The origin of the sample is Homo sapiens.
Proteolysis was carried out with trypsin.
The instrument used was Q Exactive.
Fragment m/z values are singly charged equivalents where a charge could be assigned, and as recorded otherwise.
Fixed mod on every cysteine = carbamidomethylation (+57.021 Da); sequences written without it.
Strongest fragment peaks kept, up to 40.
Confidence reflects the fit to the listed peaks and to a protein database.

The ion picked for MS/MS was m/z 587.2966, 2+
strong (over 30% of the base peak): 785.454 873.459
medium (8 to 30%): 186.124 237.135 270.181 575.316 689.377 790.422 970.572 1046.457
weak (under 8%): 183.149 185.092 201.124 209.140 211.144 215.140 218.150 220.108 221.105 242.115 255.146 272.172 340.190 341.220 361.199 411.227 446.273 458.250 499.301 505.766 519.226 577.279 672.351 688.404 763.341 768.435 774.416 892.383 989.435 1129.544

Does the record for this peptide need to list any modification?
Modified: yes (oxidation on M3 and oxidation to kynurenine on W5).

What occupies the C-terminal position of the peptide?
R, that is, arginine.

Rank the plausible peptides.
- VHM[Oxidation]TW[Trp->Kynurenin]VQPR: good

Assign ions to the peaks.
  209.140 a2
  237.135 b2
  255.146 y2-NH3
  272.172 y2
  499.301 y4
  672.351 y5-NH3
  689.377 y5
  790.422 y6
  873.459 y7-CH4SO

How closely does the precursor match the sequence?
Theory gives m/z 587.2953; the error is then +2.2 ppm.